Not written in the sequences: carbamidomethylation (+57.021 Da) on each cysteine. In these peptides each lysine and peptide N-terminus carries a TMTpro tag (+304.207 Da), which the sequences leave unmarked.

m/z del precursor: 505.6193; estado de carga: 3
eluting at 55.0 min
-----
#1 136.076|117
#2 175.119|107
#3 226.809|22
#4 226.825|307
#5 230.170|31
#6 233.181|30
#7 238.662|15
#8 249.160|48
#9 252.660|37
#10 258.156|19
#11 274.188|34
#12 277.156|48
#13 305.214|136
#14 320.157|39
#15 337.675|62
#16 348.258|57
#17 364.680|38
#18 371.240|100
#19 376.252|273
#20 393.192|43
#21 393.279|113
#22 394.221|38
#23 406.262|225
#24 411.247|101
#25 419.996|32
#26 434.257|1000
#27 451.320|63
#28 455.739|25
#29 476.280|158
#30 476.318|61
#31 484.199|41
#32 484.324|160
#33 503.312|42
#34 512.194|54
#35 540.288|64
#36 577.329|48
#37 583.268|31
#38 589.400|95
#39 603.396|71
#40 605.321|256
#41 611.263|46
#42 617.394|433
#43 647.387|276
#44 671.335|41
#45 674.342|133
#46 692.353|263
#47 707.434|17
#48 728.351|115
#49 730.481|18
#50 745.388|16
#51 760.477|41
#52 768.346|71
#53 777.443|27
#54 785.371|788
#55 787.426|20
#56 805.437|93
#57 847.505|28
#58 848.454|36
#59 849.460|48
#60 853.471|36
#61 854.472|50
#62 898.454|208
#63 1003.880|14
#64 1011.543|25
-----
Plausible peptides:
#1 AQIIGGMEHVR (99%)
Mods: only the fixed ones; Elemental formula: C59[13C]7H112N18[15N]2O18S; Calculated monoisotopic mass: 1513.8360 Da; Precursor error: +0.1 ppm; Intensity explained: 39%; Bonds covered: 10 of 10; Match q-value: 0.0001
Annotation: 175.12 is y1, 274.19 is y2, 305.21 is intact tag, 348.26 is a1, 364.68 is y6^2, 376.25 is b1, 393.19 is y7^2, 394.22 is y3-NH3, 411.25 is y3, 476.32 is a2, 540.29 is y4, 589.40 is a3, 617.39 is b3, 671.34 is y5, 728.35 is y6, 730.48 is b4, 768.35 is y7-NH3, 785.37 is y7, 898.45 is y8, 1011.54 is y9

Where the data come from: Proteins were subjected to digestion with trypsin. Note that the instrument was Orbitrap Fusion Lumos.